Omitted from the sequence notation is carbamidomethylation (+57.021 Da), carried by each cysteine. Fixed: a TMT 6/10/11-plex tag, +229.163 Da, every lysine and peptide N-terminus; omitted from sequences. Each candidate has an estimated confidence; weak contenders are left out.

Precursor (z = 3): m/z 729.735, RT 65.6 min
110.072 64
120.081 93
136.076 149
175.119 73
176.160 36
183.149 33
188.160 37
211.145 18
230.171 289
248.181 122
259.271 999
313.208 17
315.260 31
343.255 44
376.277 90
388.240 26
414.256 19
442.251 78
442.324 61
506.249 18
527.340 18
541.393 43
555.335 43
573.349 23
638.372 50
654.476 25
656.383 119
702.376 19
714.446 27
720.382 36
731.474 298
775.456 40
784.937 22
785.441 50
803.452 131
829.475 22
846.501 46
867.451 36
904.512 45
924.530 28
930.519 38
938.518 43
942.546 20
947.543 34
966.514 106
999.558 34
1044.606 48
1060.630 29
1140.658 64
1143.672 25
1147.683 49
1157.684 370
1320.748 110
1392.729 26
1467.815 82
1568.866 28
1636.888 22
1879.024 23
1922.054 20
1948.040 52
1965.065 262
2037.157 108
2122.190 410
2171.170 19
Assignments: y8 = 1157.684; y4 = 731.474; whole tag = 230.171; imm Y = 136.076; b5-CH4SO = 803.452; b4-CH4SO = 656.383; y9 = 1320.748; b6-CH4SO = 966.514; imm F = 120.081; y10 = 1467.815; b2-CH4SO = 442.251; y1 = 175.119; y8-NH3 = 1140.658; y5 = 846.501; b3-CH4SO = 555.335; y6-NH3 = 930.519; b5 = 867.451; b4 = 720.382; y6 = 947.543; y7 = 1060.630; y11 = 1568.866; y4-NH3 = 714.446; b10-CH4SO = 1392.729; y5-NH3 = 829.475; y11++ = 784.937; b4-H2O = 702.376; b2 = 506.249
Interpretation: M(ox)EITFYPLTDAQKR
Conf.: 0.99
PTMs: oxidation on M1
Explained intensity: 44%
Bond coverage: 10 of 13
Protein: Surfactin synthase subunit 1 (srfAA, P27206)
Location: 1-14
Organism: Bacillus subtilis

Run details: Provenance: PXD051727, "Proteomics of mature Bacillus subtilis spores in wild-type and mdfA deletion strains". Sampled organism(s): Bacillus subtilis PY79. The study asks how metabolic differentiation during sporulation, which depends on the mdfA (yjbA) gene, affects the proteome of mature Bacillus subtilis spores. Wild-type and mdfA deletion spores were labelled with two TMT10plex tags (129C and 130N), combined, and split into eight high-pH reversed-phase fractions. The sample: strain: PY79; material: mature spores; extract: high pH reversed-phase peptide fraction; fraction: 5. The digesting enzyme was trypsin. Acquisition was done on Orbitrap Fusion.